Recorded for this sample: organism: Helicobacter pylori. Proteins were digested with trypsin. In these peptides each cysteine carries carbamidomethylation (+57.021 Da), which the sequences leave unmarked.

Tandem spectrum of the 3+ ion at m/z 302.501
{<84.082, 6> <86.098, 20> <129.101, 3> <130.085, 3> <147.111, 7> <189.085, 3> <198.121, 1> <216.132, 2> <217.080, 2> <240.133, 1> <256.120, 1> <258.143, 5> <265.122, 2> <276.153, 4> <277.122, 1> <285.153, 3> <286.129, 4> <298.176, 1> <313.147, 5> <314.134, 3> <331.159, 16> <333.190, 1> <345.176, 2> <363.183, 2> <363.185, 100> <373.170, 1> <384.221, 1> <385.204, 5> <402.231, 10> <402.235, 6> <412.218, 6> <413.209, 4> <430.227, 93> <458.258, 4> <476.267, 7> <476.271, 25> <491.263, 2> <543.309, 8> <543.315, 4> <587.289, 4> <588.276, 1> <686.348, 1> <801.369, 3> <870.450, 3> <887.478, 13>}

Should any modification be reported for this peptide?
The answer is no.

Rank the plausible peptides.
KSDVLSEK
Estimated probability: 99%

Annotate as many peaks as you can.
147.111 y1; 276.153 y2; 363.185 y3; 476.271 y4; 216.132 b2; 331.159 b3; 430.227 b4; 543.315 b5; 129.101 y1-18; 130.085 y1-17; 258.143 y2-18; 345.176 y3-18; 458.258 y4-18; 198.121 b2-18; 313.147 b3-18; 314.134 b3-17; 412.218 b4-18; 413.209 b4-17; 402.231 a4; 189.085 int SE-28; 217.080 int SE; 86.098 imm. L/I

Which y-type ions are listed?
y1, y2, y3 and y4.

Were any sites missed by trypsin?
The number of missed sites is 1: after K1.